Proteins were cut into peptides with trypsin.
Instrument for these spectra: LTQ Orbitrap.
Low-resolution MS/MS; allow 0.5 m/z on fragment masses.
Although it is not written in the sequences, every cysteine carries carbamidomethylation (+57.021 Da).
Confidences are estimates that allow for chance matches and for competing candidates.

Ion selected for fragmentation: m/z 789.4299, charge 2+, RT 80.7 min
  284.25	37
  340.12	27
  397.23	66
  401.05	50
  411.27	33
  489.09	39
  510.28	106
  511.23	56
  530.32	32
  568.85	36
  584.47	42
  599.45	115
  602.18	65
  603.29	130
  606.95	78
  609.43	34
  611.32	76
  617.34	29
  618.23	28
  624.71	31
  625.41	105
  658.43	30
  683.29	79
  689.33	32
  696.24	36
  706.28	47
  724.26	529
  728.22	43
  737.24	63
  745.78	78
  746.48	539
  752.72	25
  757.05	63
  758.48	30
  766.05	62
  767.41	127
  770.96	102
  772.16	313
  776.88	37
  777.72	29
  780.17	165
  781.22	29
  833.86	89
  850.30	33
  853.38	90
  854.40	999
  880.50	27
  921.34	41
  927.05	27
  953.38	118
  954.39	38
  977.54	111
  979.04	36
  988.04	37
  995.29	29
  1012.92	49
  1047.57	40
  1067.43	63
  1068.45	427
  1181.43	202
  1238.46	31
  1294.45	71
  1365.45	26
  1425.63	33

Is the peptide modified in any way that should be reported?
Yes, the peptide is modified: a heavy SILAC label on K14.

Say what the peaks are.
854.40 [y7], 953.38 [y8], 1068.45 [y9], 1181.43 [y10], 1294.45 [y11], 683.29 [y12(2+)], 284.25 [b3], 397.23 [b4], 510.28 [b5], 625.41 [b6], 724.26 [b7], 1067.43 [b10], 1425.63 [b13], 706.28 [b7-18], 780.17 [prec-18(2+)], 954.39 [y8 M+1]

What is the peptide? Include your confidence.
- VLALLDVPDMTQEK[Label:13C(6)] (confident, 99%)